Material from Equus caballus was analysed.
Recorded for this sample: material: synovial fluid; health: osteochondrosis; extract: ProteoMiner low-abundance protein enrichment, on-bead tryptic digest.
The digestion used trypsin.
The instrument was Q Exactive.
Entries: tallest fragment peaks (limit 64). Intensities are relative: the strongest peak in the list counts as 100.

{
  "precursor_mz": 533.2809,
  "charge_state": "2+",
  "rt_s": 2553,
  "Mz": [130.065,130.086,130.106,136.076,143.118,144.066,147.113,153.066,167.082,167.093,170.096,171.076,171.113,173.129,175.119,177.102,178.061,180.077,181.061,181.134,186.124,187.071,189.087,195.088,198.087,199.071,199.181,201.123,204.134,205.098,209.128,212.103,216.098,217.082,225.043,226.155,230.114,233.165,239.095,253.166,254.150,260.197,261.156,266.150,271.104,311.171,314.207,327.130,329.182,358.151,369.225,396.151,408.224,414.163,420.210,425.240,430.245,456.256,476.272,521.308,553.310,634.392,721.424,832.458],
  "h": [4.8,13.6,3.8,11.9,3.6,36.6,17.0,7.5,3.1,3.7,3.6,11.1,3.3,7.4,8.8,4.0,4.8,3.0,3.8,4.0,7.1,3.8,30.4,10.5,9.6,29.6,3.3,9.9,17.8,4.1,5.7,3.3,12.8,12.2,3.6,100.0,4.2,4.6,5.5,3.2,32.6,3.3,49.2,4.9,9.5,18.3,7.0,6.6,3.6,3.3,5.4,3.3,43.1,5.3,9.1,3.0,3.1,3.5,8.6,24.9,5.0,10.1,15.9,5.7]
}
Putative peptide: DTQSILFGGK, high
PTMs: none
Chemical formula: C47H76N12O16
Explained intensity: 44%
Backbone bonds with an ion: 8 of 9
Protein match: Serpin family A member 3 (SERPINA3, F6ZLR1)
Position in protein: 456-465
Order not fixed by the main ion series: D1-T2
Fragment ions:
- 130.086: y1-NH3
- 147.113: y1
- 186.124: y2-H2O
- 189.087: a2
- 199.071: b2-H2O
- 204.134: y2
- 217.082: b2
- 261.156: y3
- 311.171: int QSI-H2O
- 314.207: int SIL
- 327.130: b3-H2O
- 329.182: int QSI
- 408.224: y4
- 414.163: b4-H2O
- 425.240: y8^2+
- 521.308: y5
- 634.392: y6
- 721.424: y7
- 832.458: y8-NH3